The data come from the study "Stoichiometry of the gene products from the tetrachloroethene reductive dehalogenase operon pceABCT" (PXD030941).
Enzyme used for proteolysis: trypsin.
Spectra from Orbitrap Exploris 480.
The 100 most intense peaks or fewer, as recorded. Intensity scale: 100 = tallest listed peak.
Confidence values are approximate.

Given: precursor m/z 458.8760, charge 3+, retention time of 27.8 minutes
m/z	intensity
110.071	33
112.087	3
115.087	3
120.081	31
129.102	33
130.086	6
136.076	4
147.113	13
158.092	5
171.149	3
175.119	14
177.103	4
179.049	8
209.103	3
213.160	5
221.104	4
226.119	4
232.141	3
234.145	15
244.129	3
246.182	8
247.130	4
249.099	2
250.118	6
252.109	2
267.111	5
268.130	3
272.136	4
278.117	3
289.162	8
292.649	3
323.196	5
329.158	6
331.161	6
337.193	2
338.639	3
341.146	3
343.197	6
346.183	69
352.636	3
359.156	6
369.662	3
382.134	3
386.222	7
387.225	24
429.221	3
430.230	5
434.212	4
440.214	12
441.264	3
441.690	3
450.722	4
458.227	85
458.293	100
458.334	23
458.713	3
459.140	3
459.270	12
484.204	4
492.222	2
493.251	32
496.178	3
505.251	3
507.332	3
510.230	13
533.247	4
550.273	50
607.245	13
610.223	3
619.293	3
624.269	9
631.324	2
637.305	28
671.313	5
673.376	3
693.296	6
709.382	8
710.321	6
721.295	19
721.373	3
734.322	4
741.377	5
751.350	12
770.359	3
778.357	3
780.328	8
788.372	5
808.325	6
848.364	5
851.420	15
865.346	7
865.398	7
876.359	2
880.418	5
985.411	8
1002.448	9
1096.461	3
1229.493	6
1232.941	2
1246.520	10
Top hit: KDEHNNSGFGGGR (prob. 99%)
PTMs: none | Calculated mass: 1373.6072 Da | Precursor mass error: -0.8 ppm | Matched intensity: 45% | Bonds covered: 12 of 12 | Precursor neutral mass: 1373.606 Da | Stretches of unproven order: none
Fragment assignments: y1+ 175.119, y2+ 232.141, y3+ 289.162, y4+ 346.183, y5+ 493.251, y5++ 247.130, y6+ 550.273, y7+ 637.305, y8+ 751.350, y9+ 865.398, y10+ 1002.448, y12+ 1246.520, b2+ 244.129, b4+ 510.230, b5+ 624.269, b6++ 369.662, b8++ 441.690, y1-NH3+ 158.092, y3-NH3+ 272.136, y4-NH3+ 329.158, y6-NH3+ 533.247, y7-H2O+ 619.293, y8-NH3+ 734.322, y9-NH3+ 848.364, y12-NH3+ 1229.493, b2-H2O+ 226.119, b4-H2O+ 492.222, b5-NH3+ 607.245, b6-NH3+ 721.295, b7-NH3+ 808.325, b8-NH3+ 865.346, internal EH-H2O 249.099, internal HN 252.109, internal EH 267.111, internal DEH 382.134, internal DEHN 496.178, imm H 110.071, imm R-NH3 112.087, imm F 120.081